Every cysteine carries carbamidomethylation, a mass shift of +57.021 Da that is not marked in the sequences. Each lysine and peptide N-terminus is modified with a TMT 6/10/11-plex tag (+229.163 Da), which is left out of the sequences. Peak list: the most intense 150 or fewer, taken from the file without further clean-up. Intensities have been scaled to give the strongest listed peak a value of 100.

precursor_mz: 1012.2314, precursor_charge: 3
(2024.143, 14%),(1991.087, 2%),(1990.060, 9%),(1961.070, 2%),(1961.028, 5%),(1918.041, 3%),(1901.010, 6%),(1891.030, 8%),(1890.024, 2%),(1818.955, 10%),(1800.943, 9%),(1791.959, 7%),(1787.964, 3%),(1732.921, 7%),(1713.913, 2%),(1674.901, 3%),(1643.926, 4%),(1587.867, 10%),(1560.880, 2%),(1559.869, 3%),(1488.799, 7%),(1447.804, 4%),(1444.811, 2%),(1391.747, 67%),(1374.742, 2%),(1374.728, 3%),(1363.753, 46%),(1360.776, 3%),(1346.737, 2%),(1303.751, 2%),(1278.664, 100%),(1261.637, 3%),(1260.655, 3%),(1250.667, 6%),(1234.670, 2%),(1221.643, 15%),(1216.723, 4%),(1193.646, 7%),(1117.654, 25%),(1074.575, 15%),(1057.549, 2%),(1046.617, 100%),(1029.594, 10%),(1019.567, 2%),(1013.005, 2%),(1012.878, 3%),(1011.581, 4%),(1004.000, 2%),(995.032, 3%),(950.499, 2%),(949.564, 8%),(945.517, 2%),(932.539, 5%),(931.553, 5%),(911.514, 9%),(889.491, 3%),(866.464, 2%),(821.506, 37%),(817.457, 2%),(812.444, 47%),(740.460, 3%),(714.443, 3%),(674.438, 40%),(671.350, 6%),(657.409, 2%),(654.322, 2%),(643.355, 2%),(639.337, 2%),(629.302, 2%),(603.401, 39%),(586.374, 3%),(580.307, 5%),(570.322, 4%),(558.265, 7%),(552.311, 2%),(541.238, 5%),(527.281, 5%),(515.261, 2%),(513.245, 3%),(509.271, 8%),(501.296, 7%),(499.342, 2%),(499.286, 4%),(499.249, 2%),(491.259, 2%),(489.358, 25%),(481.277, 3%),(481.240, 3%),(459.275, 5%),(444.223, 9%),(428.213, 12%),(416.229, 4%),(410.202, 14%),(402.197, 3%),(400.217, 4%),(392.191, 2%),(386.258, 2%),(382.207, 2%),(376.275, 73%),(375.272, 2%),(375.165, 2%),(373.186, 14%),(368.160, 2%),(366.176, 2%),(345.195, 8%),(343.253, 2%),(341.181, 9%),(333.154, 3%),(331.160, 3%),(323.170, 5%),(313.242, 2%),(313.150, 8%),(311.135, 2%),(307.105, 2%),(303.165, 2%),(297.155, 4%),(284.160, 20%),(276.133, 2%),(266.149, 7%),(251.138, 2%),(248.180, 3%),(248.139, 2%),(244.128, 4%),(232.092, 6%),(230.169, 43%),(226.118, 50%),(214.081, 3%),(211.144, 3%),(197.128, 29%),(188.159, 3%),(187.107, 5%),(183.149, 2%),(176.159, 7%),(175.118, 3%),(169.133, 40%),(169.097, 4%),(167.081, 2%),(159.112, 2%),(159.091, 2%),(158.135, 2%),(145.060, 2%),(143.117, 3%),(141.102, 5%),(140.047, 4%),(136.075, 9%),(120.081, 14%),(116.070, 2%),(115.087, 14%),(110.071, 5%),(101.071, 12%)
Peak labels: y1 376.275; y2 489.358; y3 603.401; y4 674.438; y5 821.506; y6 949.564; y7 1046.617; y8 1117.654; y9 1216.723; y10 1303.751; y11 1360.776; y12 1447.804; y14 1643.926; b1 345.195; b2 501.296; b5 812.444; b6 911.514; b7 1074.575; b8 1221.643; b9 1278.664; b10 1391.747; b11 1488.799; b12 1587.867; b13 1674.901; b14^2 866.464; b15 1818.955; b17^2 995.032; y3-NH3 586.374; y4-NH3 657.409; y6-NH3 932.539; y7-NH3 1029.594; b7-NH3 1057.549; b9-H2O 1260.655; b9-NH3 1261.637; b10-NH3 1374.728; b14-H2O 1713.913; b15-H2O 1800.943; b16-NH3 1901.010; a8 1193.646; a9 1250.667; a10 1363.753; a12 1559.869; AP-CO internal 141.102; SG internal 145.060; VS-CO internal 159.112; AP internal 169.097; PV-CO internal 169.133; IP-CO internal 183.149; VS internal 187.107; PV internal 197.128; IP internal 211.144; SGS-H2O internal 214.081; PQ internal 226.118; SGS internal 232.092; VSG internal 244.128; QF-CO internal 248.139; PVS-H2O internal 266.149; QF internal 276.133; PVS internal 284.160; APQ internal 297.155; YF internal 311.135; VSGS internal 331.160; FAN internal 333.154; PVSG internal 341.181; YFG internal 368.160; PQF internal 373.186; PVSGS internal 428.213; APQF internal 444.223; YFGI internal 481.240; PVSGSV internal 527.281; PQFAN internal 558.265; PQFANI internal 671.350; Q immonium 101.071; F immonium 120.081; Y immonium 136.075; tag ion 230.169; a12 iso1 1560.880
Proposed sequence: DRPVDVYFGIPVSGSVAPQFANIK
Confidence in the match: 0.99
Modified residues: only the fixed ones
Calculated mass: 3033.6693 Da
Precursor error: +1.0 ppm
Cleavages seen: 21 of 23
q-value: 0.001
Taxon: Nematostella vectensis

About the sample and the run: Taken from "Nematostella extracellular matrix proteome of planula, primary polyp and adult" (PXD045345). Biological source: Nematostella vectensis. Conditions of this sample: material: decellularized mesoglea (extracellular matrix). Digestion enzyme: trypsin. Measured on Q Exactive.